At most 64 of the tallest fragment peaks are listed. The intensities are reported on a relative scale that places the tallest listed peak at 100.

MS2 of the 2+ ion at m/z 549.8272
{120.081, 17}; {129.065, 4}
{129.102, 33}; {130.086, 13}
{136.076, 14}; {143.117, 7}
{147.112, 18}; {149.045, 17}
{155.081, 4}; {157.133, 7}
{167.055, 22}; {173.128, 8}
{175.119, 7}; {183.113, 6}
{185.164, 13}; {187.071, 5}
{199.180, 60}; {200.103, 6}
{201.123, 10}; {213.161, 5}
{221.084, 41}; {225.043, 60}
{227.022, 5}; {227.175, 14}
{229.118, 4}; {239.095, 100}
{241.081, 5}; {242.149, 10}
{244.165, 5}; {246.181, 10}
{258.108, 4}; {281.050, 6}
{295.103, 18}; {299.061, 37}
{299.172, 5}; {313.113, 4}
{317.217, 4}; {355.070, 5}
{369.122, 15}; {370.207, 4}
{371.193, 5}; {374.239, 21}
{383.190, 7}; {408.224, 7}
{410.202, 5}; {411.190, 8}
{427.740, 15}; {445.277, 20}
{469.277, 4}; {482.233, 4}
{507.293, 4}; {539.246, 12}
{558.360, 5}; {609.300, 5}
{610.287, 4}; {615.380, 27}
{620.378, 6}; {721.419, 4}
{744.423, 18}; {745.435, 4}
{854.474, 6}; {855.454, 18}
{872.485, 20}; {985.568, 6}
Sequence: IIQEGLAGAVK (confident, 99%)
Mods: none; Calculated monoisotopic mass: 1097.6445 Da; Share of listed intensity explained: 38%; Backbone bonds with an ion: 10 of 10; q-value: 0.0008; Measured neutral mass: 1097.640 Da; Stretches of unproven order: none
Identified fragments: {"y1-H2O": 129.102, "y1-NH3": 130.086, "y1": 147.112, "a2": 199.180, "int. AGA": 200.103, "b2": 227.175, "int. GLA": 242.149, "y2": 246.181, "int. GLAG": 299.172, "y3": 317.217, "int. IQE": 371.193, "y4": 374.239, "y9-H2O++": 427.740, "y5": 445.277, "y6": 558.360, "y7": 615.380, "y8": 744.423, "y9-H2O": 854.474, "y9-NH3": 855.454, "y9": 872.485, "y10": 985.568}

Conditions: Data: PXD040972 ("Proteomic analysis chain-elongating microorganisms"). Recorded for this sample: organism: Clostridium kluyveri-dominated enrichment culture; material: cell pellet; medium: mineral medium. Proteins were proteolysed with trypsin. The measurements used Q Exactive as the mass spectrometer and HCD for fragmentation.